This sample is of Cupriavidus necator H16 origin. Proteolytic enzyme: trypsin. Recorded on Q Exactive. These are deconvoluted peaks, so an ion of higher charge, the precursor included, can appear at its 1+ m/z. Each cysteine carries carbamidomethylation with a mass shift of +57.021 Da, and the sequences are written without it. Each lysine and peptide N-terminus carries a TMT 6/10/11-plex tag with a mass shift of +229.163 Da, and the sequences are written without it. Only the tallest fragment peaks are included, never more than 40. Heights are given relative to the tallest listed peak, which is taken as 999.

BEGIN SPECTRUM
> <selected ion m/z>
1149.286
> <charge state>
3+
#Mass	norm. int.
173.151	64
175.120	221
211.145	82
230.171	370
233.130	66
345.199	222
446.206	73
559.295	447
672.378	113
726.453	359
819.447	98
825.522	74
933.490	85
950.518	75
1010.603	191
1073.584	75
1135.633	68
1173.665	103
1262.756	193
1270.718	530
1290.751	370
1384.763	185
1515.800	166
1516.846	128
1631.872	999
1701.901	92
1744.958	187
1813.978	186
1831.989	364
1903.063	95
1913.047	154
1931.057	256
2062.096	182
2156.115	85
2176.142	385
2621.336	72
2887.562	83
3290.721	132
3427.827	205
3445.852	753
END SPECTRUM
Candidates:
* DVDLFNKPEDISVMNPYGQVPILVER (almost certain)
PTMs: only the fixed ones
Chemical formula: C150[13C]8H251N35[15N]2O46S
Theoretical neutral mass: 3444.8369 Da
Share of listed intensity explained: 92%
Bonds covered: 18 of 25
Protein: Glutathione S-transferase (sspA, Q0K6A8)
Location: 31-56
Protein's organism: Cupriavidus necator
Observed mass: 3444.836 Da
Explained peaks: y_1 (175.120), internal-PI (211.145), intact tag (230.171), b_1 (345.199), internal-PYGQ (446.206), b_3 (559.295), b_4 (672.378), y_6 (726.453), b_5 (819.447), y_7 (825.522), b_6 (933.490), y_9 (1010.603), y_10 (1173.665), a_7 (1262.756), y_11 (1270.718), b_7 (1290.751), y_12 (1384.763), y_13 (1515.800), b_9 (1516.846), b_10 (1631.872), y_15 (1701.901), b_11 (1744.958), b_12-H2O (1813.978), b_12 (1831.989), a_13 (1903.063), b_13-H2O (1913.047), b_13 (1931.057), b_14 (2062.096), y_19 (2156.115), b_15 (2176.142), b_19 (2621.336), y_23 (2887.562), precursor (3445.852)